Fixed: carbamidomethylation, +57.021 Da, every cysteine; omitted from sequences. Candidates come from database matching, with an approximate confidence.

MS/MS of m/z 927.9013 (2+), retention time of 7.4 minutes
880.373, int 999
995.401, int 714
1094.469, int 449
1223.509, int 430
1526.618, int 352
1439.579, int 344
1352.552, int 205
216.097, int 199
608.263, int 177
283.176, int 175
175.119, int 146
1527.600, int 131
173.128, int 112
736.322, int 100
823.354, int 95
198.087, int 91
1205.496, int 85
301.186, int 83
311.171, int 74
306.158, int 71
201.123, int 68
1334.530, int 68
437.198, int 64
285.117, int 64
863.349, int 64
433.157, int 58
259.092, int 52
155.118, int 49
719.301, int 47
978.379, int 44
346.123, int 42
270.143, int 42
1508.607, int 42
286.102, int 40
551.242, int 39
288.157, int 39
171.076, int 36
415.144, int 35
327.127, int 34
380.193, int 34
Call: AGSISSEEVDGSQGNMMR
P(correct): 0.99
Runners-up: none
Chemical formula: C71H119N23O31S2
Theoretical neutral mass: 1853.7884 Da
Explained intensity: 88%
Cleavages seen: 15 of 17
Order not shown by the fragments: A1-S3
Peak identities: y(1) at 175.12 | y(2) at 306.16 | y(3) at 437.20 | y(4) at 551.24 | y(5) at 608.26 | y(6) at 736.32 | y(7) at 823.35 | y(8) at 880.37 | y(9) at 995.40 | y(10) at 1094.47 | y(11) at 1223.51 | y(12) at 1352.55 | y(13) at 1439.58 | y(14) at 1526.62 | b(3) at 216.10 | y(6)-NH3 at 719.30 | y(8)-NH3 at 863.35 | y(9)-NH3 at 978.38 | y(11)-H2O at 1205.50 | y(14)-H2O at 1508.61 | b(3)-H2O at 198.09 | b(4)-H2O at 311.17 | internal-SI-CO at 173.13 | internal-SI at 201.12 | internal-EE at 259.09 | internal-SIS-H2O at 270.14 | internal-SIS at 288.16 | internal-SEE at 346.12 | internal-SSEE at 433.16

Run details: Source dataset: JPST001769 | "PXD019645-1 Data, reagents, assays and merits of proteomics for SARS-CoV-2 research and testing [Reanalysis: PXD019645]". Protein cleavage by trypsin. The instrument was Orbitrap Fusion Lumos.